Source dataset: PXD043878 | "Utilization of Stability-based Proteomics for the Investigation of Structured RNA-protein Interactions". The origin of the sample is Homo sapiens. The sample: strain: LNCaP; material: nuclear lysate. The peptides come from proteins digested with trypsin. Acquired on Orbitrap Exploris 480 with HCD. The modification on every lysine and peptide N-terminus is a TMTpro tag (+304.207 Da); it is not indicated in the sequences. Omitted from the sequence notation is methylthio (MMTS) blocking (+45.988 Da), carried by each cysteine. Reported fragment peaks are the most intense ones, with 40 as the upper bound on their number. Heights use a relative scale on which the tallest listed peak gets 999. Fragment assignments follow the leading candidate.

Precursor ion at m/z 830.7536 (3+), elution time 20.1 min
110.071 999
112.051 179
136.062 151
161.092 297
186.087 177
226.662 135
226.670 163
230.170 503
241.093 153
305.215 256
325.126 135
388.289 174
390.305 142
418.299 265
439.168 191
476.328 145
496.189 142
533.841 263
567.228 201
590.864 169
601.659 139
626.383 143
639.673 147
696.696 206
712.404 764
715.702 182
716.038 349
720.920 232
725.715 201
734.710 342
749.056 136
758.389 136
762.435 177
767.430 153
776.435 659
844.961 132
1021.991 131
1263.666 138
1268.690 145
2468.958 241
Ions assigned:
110.071 → H immonium
161.092 → y2
186.087 → int(NA)
305.215 → tag ion
390.305 → a1
418.299 → b1
476.328 → b3++
533.841 → b4++
590.864 → b5++
626.383 → b6++
712.404 → b8++
767.430 → b9-H2O++
776.435 → b9++
844.961 → b10++
Ranked matches:
1) LKTDNAGDQHGGGGGGGGGAGAA	0.90
Mods: only the fixed ones | Molecular formula: C89[13C]14H166N30[15N]4O37 | Monoisotopic mass: 2489.2504 Da | Error: -4.6 ppm | Intensity explained: 48% | Bond coverage: 9 of 22 | Cleavage: one end was not made by the enzyme | Stretches of unproven order: K2-T3, G7-D8, G11-G21